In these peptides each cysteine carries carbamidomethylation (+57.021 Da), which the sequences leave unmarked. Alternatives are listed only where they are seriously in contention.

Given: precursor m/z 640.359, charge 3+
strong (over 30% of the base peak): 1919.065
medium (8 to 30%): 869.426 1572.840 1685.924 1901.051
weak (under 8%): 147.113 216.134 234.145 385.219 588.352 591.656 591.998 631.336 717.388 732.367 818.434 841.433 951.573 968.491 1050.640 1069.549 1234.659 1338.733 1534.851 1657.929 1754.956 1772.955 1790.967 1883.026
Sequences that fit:
1. IRDPSYHVTLRPHISK | almost certain
Chemical formula: C86H139N27O23
Calculated mass: 1918.0537 Da
Intensity explained: 84%
Backbone bonds with an ion: 9 of 15
Measured neutral mass: 1918.055 Da
Residues the ladder does not order: I1-D3, P4-Y6, L10-R11, P12-H13
Interpreted peaks: 147.113 = y1 | 234.145 = y2 | 951.573 = y8 | 1050.640 = y9 | 1534.851 = y13 | 385.219 = b3 | 732.367 = b6 | 869.426 = b7 | 968.491 = b8 | 1069.549 = b9 | 1338.733 = b11 | 1572.840 = b13 | 1685.924 = b14 | 1772.955 = b15 | 216.134 = y2-H2O | 1754.956 = b15-H2O | 841.433 = a7 | 1657.929 = a14 | 1919.065 = parent

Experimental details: The sample was obtained from Arabidopsis thaliana. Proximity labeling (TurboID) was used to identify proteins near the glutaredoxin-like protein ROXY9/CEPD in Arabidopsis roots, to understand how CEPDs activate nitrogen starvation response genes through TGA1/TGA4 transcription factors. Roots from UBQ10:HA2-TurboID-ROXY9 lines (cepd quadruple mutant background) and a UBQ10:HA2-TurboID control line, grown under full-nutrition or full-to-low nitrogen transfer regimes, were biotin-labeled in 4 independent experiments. Sample details: strain: Col-0; material: root; treatment: biotin 150 µM, 1 h; extract: streptavidin pull-down of biotinylated proteins. Digestion protease: trypsin. Recorded on Q Exactive HF. These are deconvoluted peaks, so an ion of higher charge, the precursor included, can appear at its 1+ m/z.